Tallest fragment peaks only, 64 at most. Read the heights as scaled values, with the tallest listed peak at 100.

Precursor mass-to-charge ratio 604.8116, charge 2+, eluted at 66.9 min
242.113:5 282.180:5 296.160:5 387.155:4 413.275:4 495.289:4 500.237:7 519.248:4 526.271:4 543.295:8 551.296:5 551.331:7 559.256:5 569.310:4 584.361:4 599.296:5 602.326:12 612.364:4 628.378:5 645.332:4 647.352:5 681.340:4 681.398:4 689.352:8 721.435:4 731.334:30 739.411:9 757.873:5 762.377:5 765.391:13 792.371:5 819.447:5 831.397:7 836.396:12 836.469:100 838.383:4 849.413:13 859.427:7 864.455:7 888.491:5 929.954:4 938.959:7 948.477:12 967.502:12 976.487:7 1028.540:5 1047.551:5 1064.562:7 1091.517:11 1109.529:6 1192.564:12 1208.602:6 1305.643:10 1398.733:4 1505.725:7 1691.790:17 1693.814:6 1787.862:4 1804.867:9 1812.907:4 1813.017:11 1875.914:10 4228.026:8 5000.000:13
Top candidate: SGPMPGLQFFK - 99%
Calculated monoisotopic mass: 1207.6060 Da
Precursor error: +2.2 ppm
Stretches of unproven order: S1-G2, G6-L7, Q8-K11
Matched peaks: 836.469 y7+ | 967.502 y8+ | 739.411 y6+ | 543.295 int PGLQF | 1064.562 y9+ | 819.447 y7-NH3+ | 242.113 b3+ | 1047.551 y9-NH3+ | 551.296 y4-H2O+ | 569.310 y4+

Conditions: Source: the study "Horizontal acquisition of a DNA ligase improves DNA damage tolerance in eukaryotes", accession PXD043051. Organism(s): Adineta vaga. Recorded for this sample: material: whole animal soluble protein extract. The protease here was trypsin. Note that the instrument was timsTOF Pro.